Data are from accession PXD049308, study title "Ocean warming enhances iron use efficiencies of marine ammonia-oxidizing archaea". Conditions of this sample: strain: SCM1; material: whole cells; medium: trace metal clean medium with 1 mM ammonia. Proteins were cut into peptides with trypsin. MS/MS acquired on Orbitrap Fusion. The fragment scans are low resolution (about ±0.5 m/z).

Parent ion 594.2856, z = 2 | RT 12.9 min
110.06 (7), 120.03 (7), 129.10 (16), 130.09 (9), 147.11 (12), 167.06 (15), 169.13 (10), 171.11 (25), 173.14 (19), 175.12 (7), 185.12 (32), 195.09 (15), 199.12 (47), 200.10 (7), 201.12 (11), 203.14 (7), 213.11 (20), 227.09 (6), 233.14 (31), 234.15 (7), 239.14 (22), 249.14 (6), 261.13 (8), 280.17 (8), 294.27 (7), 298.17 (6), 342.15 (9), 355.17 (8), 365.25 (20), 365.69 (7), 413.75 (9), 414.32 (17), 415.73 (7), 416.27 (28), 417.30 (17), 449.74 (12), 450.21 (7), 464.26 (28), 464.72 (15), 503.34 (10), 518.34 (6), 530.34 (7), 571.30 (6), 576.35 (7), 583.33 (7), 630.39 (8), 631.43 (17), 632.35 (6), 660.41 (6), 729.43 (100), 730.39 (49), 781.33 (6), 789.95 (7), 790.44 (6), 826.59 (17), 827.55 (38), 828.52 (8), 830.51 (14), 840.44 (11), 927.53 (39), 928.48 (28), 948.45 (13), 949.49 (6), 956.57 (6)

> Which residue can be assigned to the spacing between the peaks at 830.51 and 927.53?
The residue mass of proline (P) is 97.05, which matches the gap of 97.02.

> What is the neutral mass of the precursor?
1186.557 Da, i.e. (m/z − 1.00728) × 2.

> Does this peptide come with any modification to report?
No, none.

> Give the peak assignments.
129.10 is y1-H2O | 147.11 is y1 | 233.14 is a2 | 261.13 is b2 | 365.25 is y6(2+) | 415.73 is y7(2+) | 464.26 is y8(2+) | 503.34 is y4 | 729.43 is y6 | 730.39 is y6 iso1 | 830.51 is y7 | 927.53 is y8

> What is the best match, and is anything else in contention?
EMPTPEDQIK - 99%

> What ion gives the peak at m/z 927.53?
The annotation at m/z 927.53 is y8, which stands for the last 8 residues (PTPEDQIK), charge 1+.

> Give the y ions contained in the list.
y1, y4, y6, y7 and y8.

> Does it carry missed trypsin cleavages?
No missed sites.

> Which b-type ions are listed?
b2.